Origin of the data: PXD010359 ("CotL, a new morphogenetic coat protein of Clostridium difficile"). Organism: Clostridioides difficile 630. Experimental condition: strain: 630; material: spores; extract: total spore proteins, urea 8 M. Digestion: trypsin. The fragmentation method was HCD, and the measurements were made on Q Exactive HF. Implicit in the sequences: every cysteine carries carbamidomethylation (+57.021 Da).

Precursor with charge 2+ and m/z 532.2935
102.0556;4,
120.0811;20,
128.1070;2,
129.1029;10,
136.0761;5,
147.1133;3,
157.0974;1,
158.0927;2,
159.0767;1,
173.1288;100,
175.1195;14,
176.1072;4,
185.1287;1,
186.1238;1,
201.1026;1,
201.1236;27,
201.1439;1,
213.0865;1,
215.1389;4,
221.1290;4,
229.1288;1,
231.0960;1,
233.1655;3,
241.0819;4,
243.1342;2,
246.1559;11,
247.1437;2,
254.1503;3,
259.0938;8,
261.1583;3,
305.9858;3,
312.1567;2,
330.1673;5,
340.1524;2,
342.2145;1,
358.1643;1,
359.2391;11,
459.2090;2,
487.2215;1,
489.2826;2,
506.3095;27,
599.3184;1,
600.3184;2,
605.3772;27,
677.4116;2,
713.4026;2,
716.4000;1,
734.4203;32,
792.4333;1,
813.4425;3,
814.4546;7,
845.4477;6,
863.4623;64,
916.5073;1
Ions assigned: y1 +R 175.1195, y2 +A 246.1559, y3 +L 359.2391, y4 +F 506.3095, y5 +V 605.3772, y6 +E 734.4203, y7 +E 863.4623, b2 +SL 201.1236, b3 +E 330.1673, b4 +E 459.2090, y1-NH3 158.0927, y2-NH3 229.1288, y3-NH3 342.2145, y4-NH3 489.2826, y7-H2O 845.4477, b3-H2O 312.1567, a2 173.1288, LA internal 185.1287, LE-CO internal 215.1389, EE-CO internal 231.0960, FL-CO internal 233.1655, EE-H2O internal 241.0819, LE internal 243.1342, VF internal 247.1437, EE internal 259.0938, FL internal 261.1583, EEV-H2O internal 340.1524, EEV internal 358.1643, E immonium 102.0556, F immonium 120.0811
Putative peptide: SLEEVFLAR
Confidence in the match: 99%
Elemental formula: C48H78N12O15 | Calculated mass: 1062.5710 Da | Precursor error: +1.4 ppm | Matched intensity: 86% | Bond coverage: 7 of 8 | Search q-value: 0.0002 | Measured neutral mass: 1062.572 Da